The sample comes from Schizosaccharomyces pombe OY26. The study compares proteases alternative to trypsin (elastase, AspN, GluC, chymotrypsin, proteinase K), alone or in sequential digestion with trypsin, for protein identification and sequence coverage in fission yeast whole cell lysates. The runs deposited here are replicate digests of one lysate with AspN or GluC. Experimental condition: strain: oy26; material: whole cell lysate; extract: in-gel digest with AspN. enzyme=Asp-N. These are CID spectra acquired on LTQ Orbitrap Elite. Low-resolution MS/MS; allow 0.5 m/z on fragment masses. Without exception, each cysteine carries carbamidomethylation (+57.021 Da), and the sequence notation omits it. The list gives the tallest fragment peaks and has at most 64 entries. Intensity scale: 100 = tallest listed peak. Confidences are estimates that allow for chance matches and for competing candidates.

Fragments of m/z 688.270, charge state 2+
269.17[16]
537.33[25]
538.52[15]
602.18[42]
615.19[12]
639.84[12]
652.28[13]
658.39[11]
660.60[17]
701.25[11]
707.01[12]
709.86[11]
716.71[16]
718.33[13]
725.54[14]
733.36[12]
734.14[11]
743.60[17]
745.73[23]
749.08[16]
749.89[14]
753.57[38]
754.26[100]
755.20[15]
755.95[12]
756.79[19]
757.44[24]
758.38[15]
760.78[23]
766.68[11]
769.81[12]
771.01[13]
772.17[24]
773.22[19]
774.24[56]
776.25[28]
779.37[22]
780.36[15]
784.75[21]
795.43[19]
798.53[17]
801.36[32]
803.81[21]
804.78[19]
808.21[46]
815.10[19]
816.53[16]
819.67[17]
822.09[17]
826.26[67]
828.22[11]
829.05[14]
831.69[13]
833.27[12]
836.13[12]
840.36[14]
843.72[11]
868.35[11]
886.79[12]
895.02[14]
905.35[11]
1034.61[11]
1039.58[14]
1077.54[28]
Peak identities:
- 602.18: y4+
- 701.25: y5+
- 772.17: y6+
- 774.24: b7+
- 905.35: b8+
Top candidate: DTCLNAVMEYC
Reliability: 0.99
Formula: C55H86N14O21S3
Bonds covered: 4 of 10
Source protein: ATP-dependent 6-phosphofructokinase (pfk1, O42938)
Location: 727-737
Protein's organism: Schizosaccharomyces pombe
Order taken from the database: D1-N5, E9-C11